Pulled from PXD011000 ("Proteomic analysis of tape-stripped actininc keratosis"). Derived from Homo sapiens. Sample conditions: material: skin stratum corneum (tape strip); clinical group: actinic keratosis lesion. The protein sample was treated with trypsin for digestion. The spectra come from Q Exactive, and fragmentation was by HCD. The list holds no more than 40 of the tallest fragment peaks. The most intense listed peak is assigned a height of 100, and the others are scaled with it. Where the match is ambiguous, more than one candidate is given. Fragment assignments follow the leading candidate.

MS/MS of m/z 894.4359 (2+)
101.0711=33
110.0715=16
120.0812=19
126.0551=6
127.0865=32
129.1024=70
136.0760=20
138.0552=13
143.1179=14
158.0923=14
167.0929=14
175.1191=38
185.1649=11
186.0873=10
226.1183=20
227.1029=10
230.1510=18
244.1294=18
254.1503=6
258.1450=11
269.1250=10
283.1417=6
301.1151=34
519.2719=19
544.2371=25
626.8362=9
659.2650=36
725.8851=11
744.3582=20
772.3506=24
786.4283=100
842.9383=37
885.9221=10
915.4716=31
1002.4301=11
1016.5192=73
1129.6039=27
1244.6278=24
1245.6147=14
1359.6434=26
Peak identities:
* 175.1191 = y1 +R
* 519.2719 = y4 +C(cam)AL
* 786.4283 = y7 +PAV
* 915.4716 = y8 +E
* 1016.5192 = y9 +T
* 1129.6039 = y10 +I
* 1244.6278 = y11 +D
* 1359.6434 = y12 +D
* 186.0873 = b2 +(cam)-AG
* 301.1151 = b3 +D
* 544.2371 = b5 +KD
* 659.2650 = b6 +D
* 772.3506 = b7 +I
* 1002.4301 = b9 +TE
* 101.0711 = a1
* 158.0923 = a2
* 885.9221 = precursor-NH3++
* 227.1029 = int(EP)
* 244.1294 = int(DK)
Likeliest peptide: (cam)-AGDKDDITEPAVC(cam)ALR (confidence 0.70)